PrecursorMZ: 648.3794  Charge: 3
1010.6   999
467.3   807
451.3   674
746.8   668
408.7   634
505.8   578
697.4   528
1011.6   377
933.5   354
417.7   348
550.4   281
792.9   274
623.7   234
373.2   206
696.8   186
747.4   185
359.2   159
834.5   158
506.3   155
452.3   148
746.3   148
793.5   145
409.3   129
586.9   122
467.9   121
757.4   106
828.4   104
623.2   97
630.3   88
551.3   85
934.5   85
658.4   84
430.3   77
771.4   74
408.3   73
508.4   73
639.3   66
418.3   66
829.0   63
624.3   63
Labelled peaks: y3 359.2, y4 430.3, y10(2+) 505.8, b11(2+) 586.9, y6 658.4, b14(2+) 757.4, y7 771.4, b15(2+) 792.9, b16(2+) 828.4, b7 834.5, b8 933.5, b8 13C 934.5, y10 1010.6, y10 13C 1011.6
Matches:
- [TMTpro]-ATGAASAVPAALDLAALR: fairly high, 90%
Modifications: a TMTpro tag on the N-terminus
Precursor error: -0.4 ppm
Explained intensity: 36%
Protein: Malonyl CoA-acyl carrier protein transacylase (KY5_7335, A0A291QLL4)
Taxon: Streptomyces formicae
Stretches of unproven order: A1-A7, P9-A11, D13-L14, L17-R18

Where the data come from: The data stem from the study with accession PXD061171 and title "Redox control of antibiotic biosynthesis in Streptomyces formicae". In terms of species, the sample is from Streptomyces formicae. Experimental condition: material: whole-cell biomass; medium: SFM agar; time: 5 days growth. The proteins were cleaved with trypsin. Tandem mass spectra were obtained on Orbitrap Eclipse by means of CID fragmentation. Expect fragment mass errors of up to 0.5 m/z.